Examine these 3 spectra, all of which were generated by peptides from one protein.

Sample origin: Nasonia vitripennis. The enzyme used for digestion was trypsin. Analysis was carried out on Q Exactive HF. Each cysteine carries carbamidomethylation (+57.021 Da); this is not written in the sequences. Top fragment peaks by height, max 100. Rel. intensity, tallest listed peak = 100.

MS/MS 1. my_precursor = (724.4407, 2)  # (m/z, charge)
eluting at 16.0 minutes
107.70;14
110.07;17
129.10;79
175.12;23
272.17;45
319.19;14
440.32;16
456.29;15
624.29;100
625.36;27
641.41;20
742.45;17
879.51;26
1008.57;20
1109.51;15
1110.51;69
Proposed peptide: VVKIEHTGKPAIR
Probability: 0.99
Matched peaks: 110.07 is Imm-H; 175.12 is y1; 440.32 is b4; 456.29 is y4; 625.36 is y11^2; 641.41 is y6; 742.45 is y7; 879.51 is y8; 1008.57 is y9

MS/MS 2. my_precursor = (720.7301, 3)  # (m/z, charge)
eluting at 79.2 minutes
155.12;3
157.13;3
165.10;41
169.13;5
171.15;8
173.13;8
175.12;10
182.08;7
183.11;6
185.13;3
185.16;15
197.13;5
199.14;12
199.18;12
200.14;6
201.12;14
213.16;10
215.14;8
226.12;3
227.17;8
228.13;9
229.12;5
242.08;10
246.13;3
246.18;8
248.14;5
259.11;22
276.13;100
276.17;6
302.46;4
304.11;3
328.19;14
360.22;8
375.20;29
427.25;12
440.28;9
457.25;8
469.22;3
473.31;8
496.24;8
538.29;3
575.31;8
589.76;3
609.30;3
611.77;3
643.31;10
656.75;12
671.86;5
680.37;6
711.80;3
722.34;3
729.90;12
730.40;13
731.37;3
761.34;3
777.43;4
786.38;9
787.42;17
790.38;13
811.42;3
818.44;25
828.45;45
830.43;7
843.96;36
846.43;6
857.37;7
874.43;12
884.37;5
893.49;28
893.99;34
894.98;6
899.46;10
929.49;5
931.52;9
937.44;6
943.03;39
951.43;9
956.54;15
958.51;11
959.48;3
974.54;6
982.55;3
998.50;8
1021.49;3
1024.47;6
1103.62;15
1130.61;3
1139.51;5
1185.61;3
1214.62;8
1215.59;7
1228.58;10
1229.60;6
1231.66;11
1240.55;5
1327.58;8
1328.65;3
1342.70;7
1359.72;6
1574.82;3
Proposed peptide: FQVVLDVQQFKPEEINVK
Probability: 0.99
Matched peaks: 171.15 is int VV-CO; 185.16 is int VL-CO; 199.14 is int VV; 200.14 is int QV-CO; 201.12 is int LD-CO; 213.16 is int VL; 228.13 is int QV; 229.12 is int LD; 246.18 is y2; 248.14 is a2; 259.11 is b2-NH3; 276.13 is b2; 276.17 is int FK; 328.19 is int VLD; 360.22 is y3; 375.20 is b3; 427.25 is int VVLD; 457.25 is b4-NH3; 473.31 is y4; 671.86 is y11-NH3^2; 680.37 is y11^2; 729.90 is y12^2; 730.40 is y12^2 isotope; 787.42 is y13^2; 811.42 is y7-NH3; 828.45 is y7; 843.96 is y14^2; 893.49 is y15^2; 893.99 is y15^2 isotope; 929.49 is b8; 943.03 is y16^2; 956.54 is y8; 1103.62 is y9; 1214.62 is y10-NH3; 1231.66 is y10; 1342.70 is y11-NH3; 1359.72 is y11

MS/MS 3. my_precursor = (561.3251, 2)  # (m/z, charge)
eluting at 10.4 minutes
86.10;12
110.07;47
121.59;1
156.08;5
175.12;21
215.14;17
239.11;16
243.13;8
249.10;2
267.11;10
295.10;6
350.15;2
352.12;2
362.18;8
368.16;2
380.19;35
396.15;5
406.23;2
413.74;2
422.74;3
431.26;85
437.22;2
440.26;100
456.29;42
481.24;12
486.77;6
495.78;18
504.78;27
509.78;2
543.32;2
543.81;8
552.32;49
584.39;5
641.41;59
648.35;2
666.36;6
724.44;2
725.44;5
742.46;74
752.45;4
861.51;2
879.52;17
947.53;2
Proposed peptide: IEHTGKPAIR
Probability: 0.99
Matched peaks: 86.10 is Imm-L/I; 110.07 is Imm-H; 175.12 is y1; 215.14 is a2; 239.11 is int HT; 243.13 is b2; 249.10 is int EH-H2O; 267.11 is int EH; 350.15 is int EHT-H2O; 362.18 is b3-H2O; 368.16 is int EHT; 380.19 is b3; 431.26 is y8-H2O^2; 440.26 is y8^2; 456.29 is y4; 481.24 is b4; 495.78 is y9-H2O^2; 504.78 is y9^2; 552.32 is parent-H2O^2; 584.39 is y5; 641.41 is y6; 648.35 is b6-H2O; 666.36 is b6; 725.44 is y7-NH3; 742.46 is y7; 879.52 is y8; 947.53 is b9

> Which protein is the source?
SHSP domain-containing protein (100118094, A0A7M7TCA2).

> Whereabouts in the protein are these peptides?
FQVVLDVQQFKPEEINVK (85-102), VVKIEHTGKPAIR (170-182), IEHTGKPAIR (173-182).

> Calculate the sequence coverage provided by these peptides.
16%, that is 31 of 199 residues.